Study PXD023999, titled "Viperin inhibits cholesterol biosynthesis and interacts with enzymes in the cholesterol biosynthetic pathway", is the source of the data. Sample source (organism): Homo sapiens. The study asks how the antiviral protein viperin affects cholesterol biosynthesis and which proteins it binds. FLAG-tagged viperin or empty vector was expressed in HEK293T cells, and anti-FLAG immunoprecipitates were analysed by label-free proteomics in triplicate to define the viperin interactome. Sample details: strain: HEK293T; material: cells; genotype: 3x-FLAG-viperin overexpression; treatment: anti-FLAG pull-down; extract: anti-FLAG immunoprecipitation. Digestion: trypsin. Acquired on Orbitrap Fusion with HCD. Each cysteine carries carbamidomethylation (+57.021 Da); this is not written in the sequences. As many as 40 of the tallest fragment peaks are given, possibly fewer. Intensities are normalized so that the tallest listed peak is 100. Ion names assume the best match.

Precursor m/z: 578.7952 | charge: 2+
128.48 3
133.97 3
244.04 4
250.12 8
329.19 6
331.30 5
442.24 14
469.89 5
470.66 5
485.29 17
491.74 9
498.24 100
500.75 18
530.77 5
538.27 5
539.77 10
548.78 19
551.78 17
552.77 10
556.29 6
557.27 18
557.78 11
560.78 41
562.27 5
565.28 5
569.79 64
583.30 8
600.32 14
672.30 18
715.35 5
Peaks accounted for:
mz,ion
329.19,y3
485.29,y4
600.32,y5
715.35,y6
500.75,y9^2
442.24,b4
557.27,b5
672.30,b6
491.74,b9^2
583.30,y5-NH3
569.79,precursor-H2O^2
Best match: RGLDDDRGPR (prob. 0.99)
Formula: C45H77N19O17; Calculated monoisotopic mass: 1155.5745 Da; Explained intensity: 42%; Bond coverage: 6 of 9; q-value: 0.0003; Protein's organism: Homo sapiens; Stretches of unproven order: G2-D4, G8-P9